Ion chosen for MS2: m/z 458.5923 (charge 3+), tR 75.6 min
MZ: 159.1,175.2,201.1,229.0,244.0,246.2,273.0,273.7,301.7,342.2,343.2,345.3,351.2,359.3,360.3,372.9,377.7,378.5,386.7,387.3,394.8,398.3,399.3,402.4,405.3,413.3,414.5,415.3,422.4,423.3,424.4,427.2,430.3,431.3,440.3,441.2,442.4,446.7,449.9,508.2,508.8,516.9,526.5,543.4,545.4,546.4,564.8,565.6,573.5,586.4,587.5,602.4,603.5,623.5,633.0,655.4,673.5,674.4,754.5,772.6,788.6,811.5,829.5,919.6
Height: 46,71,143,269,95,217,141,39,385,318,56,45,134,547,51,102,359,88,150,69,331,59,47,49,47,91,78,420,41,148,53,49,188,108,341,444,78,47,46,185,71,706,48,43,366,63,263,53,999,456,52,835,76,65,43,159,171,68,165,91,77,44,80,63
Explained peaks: 175.2 y1 +R, 246.2 y2 +A, 359.3 y3 +L, 545.4 y4 +W, 602.4 y5 +G, 301.7 y5^2, 351.2 y6^2 +V, 788.6 y7 +S, 394.8 y7^2, 919.6 y8 +M, 516.9 y9^2 +L, 573.5 y10^2 +I, 342.2 b3 +DLI, 586.4 b5 +LM, 673.5 b6 +S, 772.6 b7 +V, 829.5 b8 +G, 415.3 b8^2, 655.4 b6-H2O, 754.5 b7-H2O, 377.7 b7-H2O^2, 811.5 b8-H2O, 201.1 a2, 508.2 b9^2 or y9-H2O^2, 159.1 immonium W, 360.3 y3+i, 546.4 y4+i, 587.5 b5+i, 603.5 y5+i, 674.4 b6+i
ID: DLILMSVGWLAR
Estimated probability: 99%
Mods: none
Formula: C63H104N16O16S
Error: +1.0 ppm
Intensity explained: 68%
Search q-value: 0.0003
Precursor neutral mass: 1372.755 Da

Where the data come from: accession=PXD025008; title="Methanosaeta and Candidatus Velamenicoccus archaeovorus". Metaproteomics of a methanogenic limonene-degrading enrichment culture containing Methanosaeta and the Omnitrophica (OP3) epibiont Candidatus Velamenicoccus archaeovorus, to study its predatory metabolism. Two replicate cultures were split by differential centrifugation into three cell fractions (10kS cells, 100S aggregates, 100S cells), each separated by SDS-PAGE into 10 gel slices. Recorded for this sample: run type: fraction series; organism: Methanosaeta and Candidatus Velamenicoccus archaeovorus (enrichment culture); material: cells; medium: methanogenic medium with limonene as carbon source; fraction: gel slice 10. Proteins were proteolysed with trypsin. Instrument: LTQ Orbitrap Velos; fragmentation: CID. Low-resolution MS/MS; allow 0.5 m/z on fragment masses.